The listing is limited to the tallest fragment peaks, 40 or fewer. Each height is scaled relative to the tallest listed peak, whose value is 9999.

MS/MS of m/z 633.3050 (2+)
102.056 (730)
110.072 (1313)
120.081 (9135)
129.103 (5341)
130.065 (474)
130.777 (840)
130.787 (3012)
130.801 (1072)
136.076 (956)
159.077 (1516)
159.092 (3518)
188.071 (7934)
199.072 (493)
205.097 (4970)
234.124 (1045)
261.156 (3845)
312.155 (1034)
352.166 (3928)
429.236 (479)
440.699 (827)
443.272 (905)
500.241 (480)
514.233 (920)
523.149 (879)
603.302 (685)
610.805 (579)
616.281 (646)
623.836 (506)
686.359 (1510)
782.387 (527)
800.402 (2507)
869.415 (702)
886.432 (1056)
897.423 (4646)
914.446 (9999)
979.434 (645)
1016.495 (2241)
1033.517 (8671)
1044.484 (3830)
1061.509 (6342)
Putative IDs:
1. SAKRNENNFW (secure, 99%)
Modifications: none | Molecular formula: C55H80N18O17 | Theoretical neutral mass: 1264.5949 Da | From protein: Proline-rich nuclear receptor coactivator 1 (PNRC1, Q12796) | Residues: 227-236 | Species: Homo sapiens
Peak labels:
914.446,b8
120.081,imm F
1033.517,a9
1061.509,b9
205.097,y1
897.423,b8-NH3
352.166,y2
1044.484,b9-NH3
159.092,imm W
800.402,b7
159.077,b2
686.359,b6
514.233,int RNEN
443.272,b4
102.056,imm E
979.434,y7
782.387,b7-H2O

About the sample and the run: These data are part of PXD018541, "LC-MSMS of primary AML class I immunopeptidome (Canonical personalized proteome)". In terms of species, the sample is from Homo sapiens. Take into account that no protease digestion was applied to these peptides. Instrument used: Q Exactive HF.